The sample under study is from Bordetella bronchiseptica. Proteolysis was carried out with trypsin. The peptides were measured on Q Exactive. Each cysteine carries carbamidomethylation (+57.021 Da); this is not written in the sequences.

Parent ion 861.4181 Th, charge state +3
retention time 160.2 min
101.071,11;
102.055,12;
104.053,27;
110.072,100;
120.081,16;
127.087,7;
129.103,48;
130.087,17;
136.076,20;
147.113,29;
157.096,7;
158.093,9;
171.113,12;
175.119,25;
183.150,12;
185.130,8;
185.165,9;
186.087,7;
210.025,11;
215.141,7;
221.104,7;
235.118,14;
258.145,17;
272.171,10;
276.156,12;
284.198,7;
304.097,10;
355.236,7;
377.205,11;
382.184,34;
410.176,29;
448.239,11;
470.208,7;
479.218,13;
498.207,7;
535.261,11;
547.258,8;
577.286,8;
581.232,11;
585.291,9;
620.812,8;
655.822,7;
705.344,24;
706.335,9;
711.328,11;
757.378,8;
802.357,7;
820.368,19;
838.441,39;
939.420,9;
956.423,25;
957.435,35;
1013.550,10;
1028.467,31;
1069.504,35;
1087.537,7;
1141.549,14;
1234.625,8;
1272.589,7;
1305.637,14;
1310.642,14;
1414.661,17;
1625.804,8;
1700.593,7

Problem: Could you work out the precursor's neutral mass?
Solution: Using (m/z − 1.00728) × 3, the mass is 2581.232 Da.

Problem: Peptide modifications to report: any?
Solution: None.

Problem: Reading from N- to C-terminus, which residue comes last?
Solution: Lysine, symbol K.

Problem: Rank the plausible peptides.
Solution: SGQHPYNTALVAAMIAHDGAEATEK
Estimated confidence: firm, 99%

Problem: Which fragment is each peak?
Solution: 101.071 imm(Q); 102.055 imm(E); 104.053 imm(M); 110.072 imm(H); 129.103 y1-18; 130.087 y1-17; 136.076 imm(Y); 147.113 y1; 158.093 internal-GQ-28; 171.113 internal-VA; 185.130 internal-AL; 186.087 internal-GQ; 235.118 internal-HP; 258.145 y2-18; 276.156 y2; 284.198 internal-ALV; 355.236 internal-ALVA; 377.205 y3; 382.184 a4; 410.176 b4; 448.239 y4; 470.208 b9-17^2; 479.218 y9^2; 535.261 b10^2; 577.286 y5; 655.822 b13^2; 705.344 y7; 757.378 y15^2; 802.357 y8-18; 820.368 y8; 939.420 y9-18; 956.423 b9; 957.435 y9; 1028.467 y10; 1069.504 b10; 1141.549 y11; 1272.589 y12; 1310.642 b13; 1414.661 y14; 1625.804 b16